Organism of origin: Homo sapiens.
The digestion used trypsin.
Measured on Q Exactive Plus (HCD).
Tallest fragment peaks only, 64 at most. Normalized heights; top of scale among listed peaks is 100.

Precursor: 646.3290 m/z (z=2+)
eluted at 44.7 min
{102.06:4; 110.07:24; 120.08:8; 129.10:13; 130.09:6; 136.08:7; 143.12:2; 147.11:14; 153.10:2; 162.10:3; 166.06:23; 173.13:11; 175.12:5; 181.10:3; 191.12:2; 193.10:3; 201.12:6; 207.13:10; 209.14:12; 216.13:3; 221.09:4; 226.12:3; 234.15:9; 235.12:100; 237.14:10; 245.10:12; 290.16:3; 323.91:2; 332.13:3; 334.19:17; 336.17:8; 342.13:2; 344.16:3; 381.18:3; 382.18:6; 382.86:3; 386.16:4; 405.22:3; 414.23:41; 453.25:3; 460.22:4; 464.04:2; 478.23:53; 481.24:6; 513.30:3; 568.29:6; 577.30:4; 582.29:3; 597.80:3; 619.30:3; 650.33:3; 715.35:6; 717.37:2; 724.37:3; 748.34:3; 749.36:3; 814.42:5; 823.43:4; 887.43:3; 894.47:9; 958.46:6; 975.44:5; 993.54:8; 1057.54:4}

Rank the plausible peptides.
PHVAYFVPM(ox)SK (confidence 99%)

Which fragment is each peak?
imm. H = 110.07, imm. F = 120.08, y1-H2O = 129.10, y1-NH3 = 130.09, imm. Y = 136.08, y1 = 147.11, a2 = 207.13, internal HV-CO = 209.14, y2-H2O = 216.13, y2 = 234.15, b2 = 235.12, internal HV = 237.14, internal PM(ox) = 245.10, internal PM(ox)S = 332.13, b3 = 334.19, y3 = 381.18, internal AYF = 382.18, b4 = 405.22, y4-CH4SO = 414.23, y4-H2O = 460.22, y4 = 478.23, internal VAYF = 481.24, y5-CH4SO = 513.30, b5 = 568.29, y5 = 577.30, y10++ = 597.80, b6 = 715.35, y6 = 724.37, b7 = 814.42, y7-CH4SO = 823.43, y7 = 887.43, y8-CH4SO = 894.47, y8 = 958.46, y9-CH4SO = 993.54, y9 = 1057.54

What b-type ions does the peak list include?
b2, b3, b4, b5, b6 and b7.